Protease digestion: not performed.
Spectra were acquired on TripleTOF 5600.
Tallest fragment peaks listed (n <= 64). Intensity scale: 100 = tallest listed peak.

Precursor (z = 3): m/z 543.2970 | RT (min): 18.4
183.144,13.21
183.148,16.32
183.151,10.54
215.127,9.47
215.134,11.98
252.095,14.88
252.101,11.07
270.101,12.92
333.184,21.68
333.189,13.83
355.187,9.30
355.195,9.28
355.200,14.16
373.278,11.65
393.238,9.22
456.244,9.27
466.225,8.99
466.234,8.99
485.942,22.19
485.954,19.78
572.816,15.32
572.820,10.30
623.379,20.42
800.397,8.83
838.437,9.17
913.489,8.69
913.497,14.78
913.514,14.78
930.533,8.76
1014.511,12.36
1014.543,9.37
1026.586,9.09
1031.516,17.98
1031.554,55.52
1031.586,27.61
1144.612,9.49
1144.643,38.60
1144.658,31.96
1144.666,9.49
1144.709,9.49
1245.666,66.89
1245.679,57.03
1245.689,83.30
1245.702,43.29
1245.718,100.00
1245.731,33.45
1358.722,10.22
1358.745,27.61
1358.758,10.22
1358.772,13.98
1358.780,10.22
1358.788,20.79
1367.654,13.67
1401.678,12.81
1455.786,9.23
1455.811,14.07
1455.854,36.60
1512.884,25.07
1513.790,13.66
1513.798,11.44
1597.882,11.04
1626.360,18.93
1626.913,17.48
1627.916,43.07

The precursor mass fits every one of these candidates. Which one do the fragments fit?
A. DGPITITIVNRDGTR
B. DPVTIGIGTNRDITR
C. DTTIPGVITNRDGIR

A; DGPITITIVNRDGTR. The number of matched b and y ions is 10 for A, 1 for B and 1 for C.

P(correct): 99%
Peak identities:
y(11) 1245.689
y(9) 1031.554
y(10) 1144.643
y(14) 1512.884
y(13)+++ 485.942
b(3)-H2O 252.095
y(13) 1455.811
y(12) 1358.772
y(3) 333.189
b(3) 270.101
y(10)++ 572.820
y(9)-NH3 1014.543
b(5)-H2O 466.234
y(7)-NH3 800.397
y(8) 930.533
y(8)-NH3 913.489